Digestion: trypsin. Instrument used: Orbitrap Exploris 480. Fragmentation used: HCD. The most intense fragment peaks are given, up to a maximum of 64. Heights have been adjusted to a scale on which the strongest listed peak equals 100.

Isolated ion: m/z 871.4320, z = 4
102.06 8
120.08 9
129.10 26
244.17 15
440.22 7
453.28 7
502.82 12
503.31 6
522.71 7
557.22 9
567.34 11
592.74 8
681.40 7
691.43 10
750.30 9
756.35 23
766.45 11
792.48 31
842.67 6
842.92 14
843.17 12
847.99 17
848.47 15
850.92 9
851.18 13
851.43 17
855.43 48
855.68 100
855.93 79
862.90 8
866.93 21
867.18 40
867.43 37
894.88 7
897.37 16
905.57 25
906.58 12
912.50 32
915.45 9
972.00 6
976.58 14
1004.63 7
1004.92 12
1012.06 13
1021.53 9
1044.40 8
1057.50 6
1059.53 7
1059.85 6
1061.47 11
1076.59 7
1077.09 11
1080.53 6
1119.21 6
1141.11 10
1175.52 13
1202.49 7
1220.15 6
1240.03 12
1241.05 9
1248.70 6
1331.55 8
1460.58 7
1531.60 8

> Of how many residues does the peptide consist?
29 residues long.

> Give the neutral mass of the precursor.
With 1.00728 as the proton mass, (m/z − 1.00728) × 4 = 3481.699 Da.

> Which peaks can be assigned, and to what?
244.17 [y2 +PK] | 691.43 [y5 +YRK] | 792.48 [y6 +T] | 905.57 [y7 +L] | 453.28 [y7²⁺] | 1004.63 [y8 +V] | 502.82 [y8²⁺] | 567.34 [y9²⁺ +E] | 1248.70 [y10 +D] | 681.40 [y11²⁺ +I] | 766.45 [y13²⁺ +GI] | 847.99 [y14²⁺ +Y] | 912.50 [y15²⁺ +E] | 1012.06 [y17²⁺ +AK] | 1076.59 [y18²⁺ +E] | 1141.11 [y19²⁺ +E] | 1220.15 [y21²⁺ +SA] | 842.67 [y28⁴⁺] | 750.30 [b6] | 897.37 [b7 +F] | 1044.40 [b8 +M(+15.99)] | 522.71 [b8²⁺] | 1202.49 [b10 +SA] | 1331.55 [b11 +E] | 1460.58 [b12 +E] | 1531.60 [b13 +A] | 894.88 [b15²⁺ +KE] | 1004.92 [b17²⁺ +YG] | 1061.47 [b18²⁺ +I] | 1175.52 [b20²⁺ +ID] | 1240.03 [b21²⁺ +E] | 1080.53 [b27³⁺] | 129.10 [y1-H2O] | 557.22 [b9-H2O²⁺] | 592.74 [b10-H2O²⁺] | 855.43 [precursor-CH4SO⁴⁺] | 866.93 [precursor-H2O⁴⁺] | 867.18 [precursor-NH3⁴⁺] | 102.06 [immonium E] | 120.08 [immonium F] | 842.92 [y28⁴⁺ isotope] | 843.17 [y28⁴⁺ 2nd isotope] | 855.68 [precursor-CH4SO⁴⁺ isotope] | 855.93 [precursor-CH4SO⁴⁺ 2nd isotope] | 867.43 [precursor-NH3⁴⁺ isotope] | 1077.09 [y18²⁺ isotope]

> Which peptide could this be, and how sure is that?
DTDRDFFM(+15.99)SAEEAKEYGIIDEVLTYRKPK
Chance of being right: 99%